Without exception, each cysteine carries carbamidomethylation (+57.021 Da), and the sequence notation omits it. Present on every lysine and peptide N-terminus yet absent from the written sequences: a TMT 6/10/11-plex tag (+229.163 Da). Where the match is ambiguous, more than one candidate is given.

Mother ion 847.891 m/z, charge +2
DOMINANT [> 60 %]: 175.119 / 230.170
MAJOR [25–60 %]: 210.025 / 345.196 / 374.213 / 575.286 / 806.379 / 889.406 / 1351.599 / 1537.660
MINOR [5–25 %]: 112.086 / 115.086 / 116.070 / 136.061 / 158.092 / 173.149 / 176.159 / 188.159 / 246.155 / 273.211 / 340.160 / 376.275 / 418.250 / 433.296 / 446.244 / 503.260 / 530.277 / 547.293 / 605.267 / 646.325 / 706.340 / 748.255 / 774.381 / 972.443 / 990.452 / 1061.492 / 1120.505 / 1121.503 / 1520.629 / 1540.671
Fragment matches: 175.119 = y1+ +R, 246.155 = y2+ +A, 374.213 = y3+ +Q, 503.260 = y4+ +E, 806.379 = y7+ +TAM, 1120.505 = y10+ +AQD, 345.196 = b1+ +D, 446.244 = b2+ +T, 575.286 = b3+ +E, 646.325 = b4+ +A, 774.381 = b5+ +Q, 889.406 = b6+ +D, 990.452 = b7+ +T, 1061.492 = b8+ +A, 158.092 = y1-NH3+, 972.443 = b7-H2O+, 418.250 = a2+, 547.293 = a3+, 112.086 = imm R-NH3, 230.170 = cleaved tag, 1121.503 = y10+ isotope
Match: DTEAQDTAMEQAR
Probability: 90%
Competing matches: none
Molecular formula: C64[13C]4H112N19[15N]O28S
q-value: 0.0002
Organism: Homo sapiens
Observed mass: 1693.767 Da

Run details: This sample is of Homo sapiens origin. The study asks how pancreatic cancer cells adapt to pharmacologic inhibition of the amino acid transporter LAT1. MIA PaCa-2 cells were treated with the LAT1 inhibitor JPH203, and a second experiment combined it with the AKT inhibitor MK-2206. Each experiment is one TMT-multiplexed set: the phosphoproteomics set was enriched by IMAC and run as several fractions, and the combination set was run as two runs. The sample: strain: MIA PaCa-2; material: cells. The proteins had been digested by trypsin. The mass spectrometer was Q Exactive.